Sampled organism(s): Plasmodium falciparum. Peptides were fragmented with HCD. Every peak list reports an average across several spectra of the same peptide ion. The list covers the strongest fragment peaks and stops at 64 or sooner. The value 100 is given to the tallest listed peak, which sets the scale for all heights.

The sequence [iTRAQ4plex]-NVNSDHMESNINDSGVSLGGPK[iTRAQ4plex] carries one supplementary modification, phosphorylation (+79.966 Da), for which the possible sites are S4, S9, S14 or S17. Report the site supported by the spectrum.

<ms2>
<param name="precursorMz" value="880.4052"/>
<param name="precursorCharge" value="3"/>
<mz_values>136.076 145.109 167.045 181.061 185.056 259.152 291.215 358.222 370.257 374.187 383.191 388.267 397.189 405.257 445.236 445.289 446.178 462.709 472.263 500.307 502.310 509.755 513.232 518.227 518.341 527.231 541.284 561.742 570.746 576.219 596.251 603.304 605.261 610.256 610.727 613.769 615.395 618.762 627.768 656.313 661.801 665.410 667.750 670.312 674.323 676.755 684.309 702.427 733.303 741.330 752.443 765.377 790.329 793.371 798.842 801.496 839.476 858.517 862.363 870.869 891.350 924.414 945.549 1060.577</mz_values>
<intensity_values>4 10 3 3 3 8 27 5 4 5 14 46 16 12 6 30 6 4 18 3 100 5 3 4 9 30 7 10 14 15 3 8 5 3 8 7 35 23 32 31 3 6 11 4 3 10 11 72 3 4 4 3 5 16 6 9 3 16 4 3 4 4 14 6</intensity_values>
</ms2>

Modified at S4: [iTRAQ4plex]-NVNS[Phospho]DHMESNINDSGVSLGGPK[iTRAQ4plex]. ion(s): b6^2+ at 446.178 and b8^2+ at 576.219 | fits: S4 | does not fit: S9. For b8^2+ at 576.219, b10^2+ at 676.755 and y9 at 945.549, S4 gives a match and placement on S14 gives none. The evidence from b8^2+ at 576.219, y6 at 702.427 and y8 at 858.517 fits S4 and not S17.

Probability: 99%
Assignments:
145.109  tag ion
259.152  b1
291.215  y1
358.222  b2
370.257  y2-18
388.267  y2
397.189  b6-98^2+
445.289  y3
446.178  b6^2+
462.709  b7-98^2+
472.263  b3
502.310  y4
527.231  b8-98^2+
541.284  b4-98
570.746  b9-98^2+
576.219  b8^2+
610.727  b9-18^2+
615.395  y5
627.768  b10-98^2+
656.313  b5-98
667.750  b10-18^2+
676.755  b10^2+
684.309  b11-98^2+
702.427  y6
733.303  b11^2+
741.330  b12-98^2+
793.371  b6-98
798.842  b13-98^2+
801.496  y7
858.517  y8
870.869  b15-98^2+
891.350  b6
924.414  b7-98
945.549  y9
1060.577  y10